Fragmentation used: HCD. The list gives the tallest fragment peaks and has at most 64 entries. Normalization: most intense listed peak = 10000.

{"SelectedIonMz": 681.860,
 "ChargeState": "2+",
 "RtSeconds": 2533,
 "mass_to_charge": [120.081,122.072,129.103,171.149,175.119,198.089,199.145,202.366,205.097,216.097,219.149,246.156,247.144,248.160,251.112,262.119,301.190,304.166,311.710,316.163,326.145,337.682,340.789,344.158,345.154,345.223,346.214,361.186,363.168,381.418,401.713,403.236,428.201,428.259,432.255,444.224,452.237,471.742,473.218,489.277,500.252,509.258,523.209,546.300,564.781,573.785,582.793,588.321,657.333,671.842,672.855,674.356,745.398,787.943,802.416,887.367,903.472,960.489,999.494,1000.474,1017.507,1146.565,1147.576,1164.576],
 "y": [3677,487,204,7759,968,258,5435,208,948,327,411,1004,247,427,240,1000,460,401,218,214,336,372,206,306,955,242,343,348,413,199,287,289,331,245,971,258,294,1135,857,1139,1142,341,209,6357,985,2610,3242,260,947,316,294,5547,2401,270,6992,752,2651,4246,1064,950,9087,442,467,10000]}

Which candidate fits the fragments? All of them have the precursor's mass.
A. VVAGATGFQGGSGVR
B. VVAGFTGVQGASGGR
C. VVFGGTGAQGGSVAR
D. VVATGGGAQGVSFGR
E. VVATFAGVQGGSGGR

Option C. Matched b and y ions by option: 4 for A, 4 for B, 21 for C, 5 for D and 4 for E.

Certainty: high
Peaks accounted for:
120.081: imm(F)
171.149: a2
175.119: y1
198.089: int GGT-H2O
199.145: b2
205.097: int FG
216.097: int GGT
219.149: int VF-CO
246.156: y2
247.144: int VF
262.119: int FGG
304.166: int VFG
337.682: y7^2+
345.223: y3
346.214: b3
361.186: int VFGG
363.168: int FGGT
401.713: y9^2+
403.236: b4
432.255: y4
452.237: y10^2+
471.742: y11-H2O^2+
489.277: y5
500.252: y12-H2O^2+
509.258: y12^2+
546.300: y6
573.785: y13-H2O^2+
582.793: y13^2+
657.333: y7-NH3
672.855: parent-H2O^2+
674.356: y7
745.398: y8
802.416: y9
903.472: y10
960.489: y11
999.494: y12-H2O
1000.474: b12-H2O
1017.507: y12
1146.565: y13-H2O
1147.576: y13-H2O iso1
1164.576: y13